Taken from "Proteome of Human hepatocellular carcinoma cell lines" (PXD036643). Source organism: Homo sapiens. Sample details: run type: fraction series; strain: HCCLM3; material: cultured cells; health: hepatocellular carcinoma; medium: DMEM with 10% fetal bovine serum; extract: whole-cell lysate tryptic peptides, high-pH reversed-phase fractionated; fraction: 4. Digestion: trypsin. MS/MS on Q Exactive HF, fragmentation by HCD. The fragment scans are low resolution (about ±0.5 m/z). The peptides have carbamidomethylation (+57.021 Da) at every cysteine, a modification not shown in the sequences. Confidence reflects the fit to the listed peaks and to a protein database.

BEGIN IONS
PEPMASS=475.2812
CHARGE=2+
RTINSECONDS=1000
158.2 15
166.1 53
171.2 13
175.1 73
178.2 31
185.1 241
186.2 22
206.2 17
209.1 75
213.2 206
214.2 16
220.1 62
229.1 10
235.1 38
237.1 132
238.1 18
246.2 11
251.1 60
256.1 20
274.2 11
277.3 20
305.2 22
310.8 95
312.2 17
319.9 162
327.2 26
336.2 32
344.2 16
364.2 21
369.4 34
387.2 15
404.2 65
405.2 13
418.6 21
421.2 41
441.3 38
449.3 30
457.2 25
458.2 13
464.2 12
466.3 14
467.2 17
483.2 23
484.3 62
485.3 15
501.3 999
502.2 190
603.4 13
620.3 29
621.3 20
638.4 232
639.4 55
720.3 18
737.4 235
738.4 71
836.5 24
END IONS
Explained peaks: y1 = 175.1, a2 = 185.1, b2 = 213.2, y2 = 246.2, y5 2+ = 251.1, y6-H2O 2+ = 310.8, y6 2+ = 319.9, y7 2+ = 369.4, y4 = 404.2, y4 13C = 405.2, b4 = 449.3, y5-H2O = 483.2, y5-NH3 = 484.3, y5-NH3 13C = 485.3, y5 = 501.3, y5 13C = 502.2, y6-H2O = 620.3, y6 = 638.4, y6 13C = 639.4, y7 = 737.4, y7 13C = 738.4, y8 = 836.5
Leading candidate: LVVHPGTAR
P(correct): 0.99
Other candidates: n/a
PTMs: none | Calculated mass: 948.5505 Da | Error: -2.8 ppm | Cleavages seen: 7 of 8 | From protein: Syntaxin-4 (STX4, Q12846) | Residues: 25-33 | Precursor neutral mass: 948.548 Da | Specificity: one end was not made by the enzyme | Stretches of unproven order: G6-T7